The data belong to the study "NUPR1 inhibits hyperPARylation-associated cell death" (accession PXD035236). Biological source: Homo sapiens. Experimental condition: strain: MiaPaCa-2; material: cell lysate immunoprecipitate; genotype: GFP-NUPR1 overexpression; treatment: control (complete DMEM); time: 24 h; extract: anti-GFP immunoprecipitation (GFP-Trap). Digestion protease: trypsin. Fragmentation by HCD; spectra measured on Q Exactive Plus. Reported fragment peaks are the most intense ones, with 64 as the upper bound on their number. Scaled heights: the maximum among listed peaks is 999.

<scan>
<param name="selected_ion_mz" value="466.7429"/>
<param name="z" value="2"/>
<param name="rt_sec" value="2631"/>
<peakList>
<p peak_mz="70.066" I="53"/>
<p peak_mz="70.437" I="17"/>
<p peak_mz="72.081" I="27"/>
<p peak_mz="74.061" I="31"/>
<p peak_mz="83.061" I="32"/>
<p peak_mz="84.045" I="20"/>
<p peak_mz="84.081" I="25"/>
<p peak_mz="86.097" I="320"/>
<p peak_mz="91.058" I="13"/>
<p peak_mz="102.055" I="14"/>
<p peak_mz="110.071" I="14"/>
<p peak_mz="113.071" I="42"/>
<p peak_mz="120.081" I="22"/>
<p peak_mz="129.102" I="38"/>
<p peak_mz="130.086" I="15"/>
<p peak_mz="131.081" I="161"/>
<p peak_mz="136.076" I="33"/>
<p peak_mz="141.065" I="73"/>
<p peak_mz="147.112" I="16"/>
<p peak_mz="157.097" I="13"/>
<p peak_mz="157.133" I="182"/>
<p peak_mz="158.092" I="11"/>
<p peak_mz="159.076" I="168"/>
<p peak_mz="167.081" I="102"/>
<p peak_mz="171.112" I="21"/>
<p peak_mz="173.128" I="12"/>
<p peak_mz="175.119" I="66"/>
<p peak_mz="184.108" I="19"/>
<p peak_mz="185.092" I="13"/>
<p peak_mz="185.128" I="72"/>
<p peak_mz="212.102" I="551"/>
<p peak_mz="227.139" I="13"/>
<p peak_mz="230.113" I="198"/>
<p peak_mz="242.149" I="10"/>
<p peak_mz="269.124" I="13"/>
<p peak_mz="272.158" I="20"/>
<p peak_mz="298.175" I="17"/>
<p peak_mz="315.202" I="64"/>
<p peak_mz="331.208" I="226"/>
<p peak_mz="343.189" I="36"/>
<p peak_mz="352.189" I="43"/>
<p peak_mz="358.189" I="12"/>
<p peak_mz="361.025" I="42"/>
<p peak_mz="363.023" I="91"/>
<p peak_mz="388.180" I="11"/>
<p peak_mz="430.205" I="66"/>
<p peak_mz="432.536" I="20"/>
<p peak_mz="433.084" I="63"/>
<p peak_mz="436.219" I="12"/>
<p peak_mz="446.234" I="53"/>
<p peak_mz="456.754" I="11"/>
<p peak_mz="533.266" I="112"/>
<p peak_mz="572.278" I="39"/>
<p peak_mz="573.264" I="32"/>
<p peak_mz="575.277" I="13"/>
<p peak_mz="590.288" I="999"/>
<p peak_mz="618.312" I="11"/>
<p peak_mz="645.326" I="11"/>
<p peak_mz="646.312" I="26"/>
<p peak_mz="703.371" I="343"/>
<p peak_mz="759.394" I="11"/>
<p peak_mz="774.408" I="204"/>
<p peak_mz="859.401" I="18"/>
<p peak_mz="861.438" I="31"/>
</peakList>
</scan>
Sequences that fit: {"ASALGSDGVR": "near certain, 99%"}
PTMs: none
Elemental formula: C37H65N13O15
Error: -1.1 ppm
Protein's organism: Homo sapiens
Order taken from the database: G8-V9
Peak identities: 175.119 = y1+, 331.208 = y3+, 446.234 = y4+, 533.266 = y5+, 590.288 = y6+, 703.371 = y7+, 352.189 = y7++, 774.408 = y8+, 861.438 = y9+, 159.076 = b2+, 230.113 = b3+, 158.092 = y1-NH3+, 572.278 = y6-H2O+, 573.264 = y6-NH3+, 141.065 = b2-H2O+, 212.102 = b3-H2O+, 131.081 = a2+, 129.102 = GV-CO internal, 157.097 = GV internal, 157.133 = AL-CO internal, 171.112 = LG internal, 185.128 = AL internal, 242.149 = ALG internal, 272.158 = SAL internal, 72.081 = immonium V, 86.097 = immonium L/I